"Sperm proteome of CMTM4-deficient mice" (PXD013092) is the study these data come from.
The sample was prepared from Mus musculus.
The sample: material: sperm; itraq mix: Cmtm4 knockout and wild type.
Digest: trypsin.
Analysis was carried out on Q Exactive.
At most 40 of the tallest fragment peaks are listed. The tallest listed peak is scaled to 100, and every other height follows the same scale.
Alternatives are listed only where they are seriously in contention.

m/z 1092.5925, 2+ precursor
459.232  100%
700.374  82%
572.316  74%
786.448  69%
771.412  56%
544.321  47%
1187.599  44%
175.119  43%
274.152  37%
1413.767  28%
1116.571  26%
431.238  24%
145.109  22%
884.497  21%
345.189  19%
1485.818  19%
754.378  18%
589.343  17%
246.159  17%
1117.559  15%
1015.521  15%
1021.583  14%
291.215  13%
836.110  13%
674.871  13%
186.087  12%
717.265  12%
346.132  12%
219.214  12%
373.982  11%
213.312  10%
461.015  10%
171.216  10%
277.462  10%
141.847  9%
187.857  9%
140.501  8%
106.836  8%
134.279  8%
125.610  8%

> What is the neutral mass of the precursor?
Subtract 1.00728 from the m/z and multiply the result by 2: 2183.170 Da.

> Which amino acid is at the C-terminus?
R = arginine.

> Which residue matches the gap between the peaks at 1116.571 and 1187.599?
Gap of 71.028 observed, consistent with residue mass 71.037 for alanine (A).

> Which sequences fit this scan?
[+144.1021]-EANLQALIATGGDINAAIER - confident

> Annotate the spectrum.
175.119 [y1 +R], 786.448 [y7], 1015.521 [y10 +GGD], 1116.571 [y11 +T], 1187.599 [y12 +A], 1413.767 [y14 +LI], 274.152 [b1 +[+144.1021]-E], 345.189 [b2 +A], 459.232 [b3 +N], 572.316 [b4 +L], 700.374 [b5 +Q], 771.412 [b6 +A], 884.497 [b7 +L], 754.378 [b6-NH3], 246.159 [a1], 431.238 [a3], 544.321 [a4], 186.087 [internal AN], 145.109 [intact tag]

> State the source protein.
Ubiquilin-4 (Ubqln4, Q99NB8), residues 570 to 589; the same sequence is also encoded elsewhere (other genes: 2).

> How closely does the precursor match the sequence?
Calculation gives m/z 1092.5907, hence an error of +1.7 ppm.

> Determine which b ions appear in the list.
b1, b2, b3, b4, b5, b6 and b7.

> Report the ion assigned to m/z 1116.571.
The peak at m/z 1116.571 is y11: the last 11 residues (TGGDINAAIER), charge 1+.